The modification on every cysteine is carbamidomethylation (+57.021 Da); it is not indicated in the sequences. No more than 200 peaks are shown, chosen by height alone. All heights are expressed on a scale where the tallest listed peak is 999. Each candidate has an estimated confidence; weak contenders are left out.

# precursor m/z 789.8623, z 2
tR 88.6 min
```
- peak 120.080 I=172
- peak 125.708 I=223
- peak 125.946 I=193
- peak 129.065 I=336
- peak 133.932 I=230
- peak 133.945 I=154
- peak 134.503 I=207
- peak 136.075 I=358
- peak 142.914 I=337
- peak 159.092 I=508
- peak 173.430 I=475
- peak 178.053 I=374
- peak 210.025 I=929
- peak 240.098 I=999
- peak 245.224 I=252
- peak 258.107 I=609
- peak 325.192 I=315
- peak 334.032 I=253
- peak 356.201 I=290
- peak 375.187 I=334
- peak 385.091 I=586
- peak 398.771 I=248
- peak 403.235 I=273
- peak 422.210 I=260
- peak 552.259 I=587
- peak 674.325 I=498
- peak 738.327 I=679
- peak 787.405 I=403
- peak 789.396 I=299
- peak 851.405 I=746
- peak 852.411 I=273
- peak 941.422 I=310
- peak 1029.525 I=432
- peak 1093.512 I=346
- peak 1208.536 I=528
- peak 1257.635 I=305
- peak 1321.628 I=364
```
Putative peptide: EQLDNQLDAYM(ox)SK(+8) - 99%
Modified residues: oxidation on M11 and a heavy SILAC label on K13
Calculated mass: 1577.7123 Da
Matched intensity: 44%
Cleavages seen: 6 of 12
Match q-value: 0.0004
Protein: Chromatin target of PRMT1 protein (CHTOP, Q9Y3Y2)
Residues the ladder does not order: E1-Q2, N5-Q6, D8-A9, Y10-K13
Identified fragments:
b2-H2O: 240.098
y7: 851.405
y6: 738.327
b2: 258.107
y4: 552.259
y10: 1208.536
y6-CH4SO: 674.325
y7-CH4SO: 787.405
y11: 1321.628
Imm-Y: 136.075
y9: 1093.512
y7 isotope: 852.411

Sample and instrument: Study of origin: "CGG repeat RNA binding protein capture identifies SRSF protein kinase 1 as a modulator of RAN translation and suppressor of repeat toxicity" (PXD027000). The sample was obtained from Homo sapiens. Digestion: trypsin. Mass spectrometer Orbitrap Fusion, fragmentation HCD.